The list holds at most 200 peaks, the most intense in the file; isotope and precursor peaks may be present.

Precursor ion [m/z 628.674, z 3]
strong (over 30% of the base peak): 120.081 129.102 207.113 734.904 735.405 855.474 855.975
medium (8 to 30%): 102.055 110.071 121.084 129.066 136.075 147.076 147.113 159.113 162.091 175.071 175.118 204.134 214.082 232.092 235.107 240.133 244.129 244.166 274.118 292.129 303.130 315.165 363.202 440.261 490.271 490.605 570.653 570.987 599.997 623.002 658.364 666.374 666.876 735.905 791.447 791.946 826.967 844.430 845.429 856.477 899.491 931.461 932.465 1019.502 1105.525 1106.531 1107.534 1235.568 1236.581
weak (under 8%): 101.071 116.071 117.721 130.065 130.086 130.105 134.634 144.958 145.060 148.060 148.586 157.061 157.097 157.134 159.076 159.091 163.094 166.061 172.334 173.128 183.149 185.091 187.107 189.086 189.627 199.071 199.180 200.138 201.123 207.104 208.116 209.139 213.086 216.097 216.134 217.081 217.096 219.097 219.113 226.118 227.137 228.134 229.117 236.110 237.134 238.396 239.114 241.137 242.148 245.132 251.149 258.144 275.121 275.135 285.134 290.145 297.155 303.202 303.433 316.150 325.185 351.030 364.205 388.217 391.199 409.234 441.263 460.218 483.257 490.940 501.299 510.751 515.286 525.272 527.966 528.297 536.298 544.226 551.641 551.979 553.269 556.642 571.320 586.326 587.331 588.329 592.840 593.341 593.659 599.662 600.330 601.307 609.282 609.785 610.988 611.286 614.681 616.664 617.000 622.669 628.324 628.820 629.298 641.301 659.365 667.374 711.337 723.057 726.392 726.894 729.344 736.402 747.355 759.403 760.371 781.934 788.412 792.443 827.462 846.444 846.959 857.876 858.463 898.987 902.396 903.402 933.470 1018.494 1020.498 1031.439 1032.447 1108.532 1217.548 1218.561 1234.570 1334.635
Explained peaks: 120.08 imm(F), 734.90 y13++, 735.41 y13++ isotope, 855.98 y16++ isotope, 855.47 y16++, 666.37 y12++, 110.07 imm(H), 666.88 y12++ isotope, 791.45 y14++, 791.95 y14++ isotope, 147.08 a2, 102.06 imm(E), 570.65 y16+++, 121.08 imm(F) isotope, 856.48 y16++ 2nd isotope, 570.99 y16+++ isotope, 214.08 b3-H2O, 232.09 b3, 440.26 internal VSRP, 303.13 b4, 826.97 y15++, 175.07 b2, 735.91 y13++ 2nd isotope, 899.49 y17++ isotope, 623.00 precursor-NH3+++, 599.66 y17+++, 898.99 y17++, 827.46 y15++ isotope, 792.44 y14++ 2nd isotope, 592.84 y11++, 622.67 precursor-H2O+++, 216.10 internal SGA, 441.26 internal VSRP isotope, 148.06 y1, 726.89 y13-NH3++ isotope, 157.06 b2-H2O, 275.14 a4, 593.34 y11++ isotope, 551.64 y15+++, 571.32 y16+++ 2nd isotope, 736.40 y13++ 3rd isotope, 553.27 b6, 726.39 y13-NH3++, 536.30 y10++, 667.37 y12++ 2nd isotope, 846.96 y16-NH3++, 551.98 y15+++ isotope, 858.46 y8, 219.10 y2, 759.40 y7, 242.15 internal GAL
Interpretation: SSGALHFLGRVSRPLSAE, probability 0.99
Intensity explained: 48%; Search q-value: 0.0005; Observed mass: 1883.000 Da

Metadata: Proteins were cut into peptides with trypsin. Source instrument: Q Exactive HF-X.